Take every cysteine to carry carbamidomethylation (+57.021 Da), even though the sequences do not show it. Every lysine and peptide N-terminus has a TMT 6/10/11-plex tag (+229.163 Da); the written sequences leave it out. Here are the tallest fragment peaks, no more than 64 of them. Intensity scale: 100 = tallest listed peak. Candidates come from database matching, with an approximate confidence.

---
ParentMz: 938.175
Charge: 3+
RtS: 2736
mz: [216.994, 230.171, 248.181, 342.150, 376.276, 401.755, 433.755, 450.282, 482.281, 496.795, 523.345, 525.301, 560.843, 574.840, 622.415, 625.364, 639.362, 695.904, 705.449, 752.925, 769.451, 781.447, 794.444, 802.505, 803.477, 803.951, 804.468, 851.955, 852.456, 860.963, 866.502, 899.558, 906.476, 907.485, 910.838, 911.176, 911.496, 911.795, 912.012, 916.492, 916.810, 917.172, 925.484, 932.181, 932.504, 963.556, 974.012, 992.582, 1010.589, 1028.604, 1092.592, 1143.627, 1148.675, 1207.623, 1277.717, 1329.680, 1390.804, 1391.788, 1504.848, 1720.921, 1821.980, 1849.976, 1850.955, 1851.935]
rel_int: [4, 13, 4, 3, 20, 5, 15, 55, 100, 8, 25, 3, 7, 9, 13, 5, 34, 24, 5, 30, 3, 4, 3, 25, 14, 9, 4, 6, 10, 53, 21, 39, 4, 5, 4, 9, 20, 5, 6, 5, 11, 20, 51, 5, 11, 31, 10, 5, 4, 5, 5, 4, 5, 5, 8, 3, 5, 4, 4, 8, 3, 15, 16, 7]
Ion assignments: y1 +K 376.276 | y2 +F 523.345 | y3 +V 622.415 | y4 +M(ox) 769.451 | y5 +P 866.502 | y5^2 433.755 | y6 +P 963.556 | y6^2 482.281 | y7 +E 1092.592 | y8 +D 1207.623 | b4 992.582 | b4^2 496.795 | b5^2 +G 525.301 | b6 +V 1148.675 | b6^2 574.840 | b7 +E 1277.717 | b7^2 639.362 | b8 +L 1390.804 | b8^2 695.904 | b9 +N 1504.848 | b9^2 752.925 | b11 +TD 1720.921 | b11^2 860.963 | b12 +E 1849.976 | b12^2 925.484 | b13^2 +P 974.012 | y4-64 705.449 | y5-64 802.505 | y5-64^2 401.755 | y6-64 899.558 | y6-64^2 450.282 | y7-64 1028.604 | y8-64 1143.627 | b10-18^2 794.444 | b11-18^2 851.955 | b11-17^2 852.456 | precursor-17^3 932.504 | PPM(ox) internal 342.150 | cleaved tag 230.171
Best candidate: EKFEGVELNTDEPPM(ox)VFK
Est. probability: 99%
Modifications: oxidation on M15; Calculated mass: 2811.4973 Da; Intensity explained: 79%; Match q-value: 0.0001; From protein: Ubiquitin carboxyl-terminal hydrolase (Usp14, Q5U2N2); Location: 13-30; Protein's organism: Rattus norvegicus; Residues whose order the peaks leave open: E1-E4

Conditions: Organism: Rattus norvegicus. Conditions of this sample: material: adenohypophysis; multiplexed conditions: negative control and GnRH (gonadorelin) treated. Protein digestion was performed with trypsin. Spectra from Q Exactive HF, fragmentation method HCD.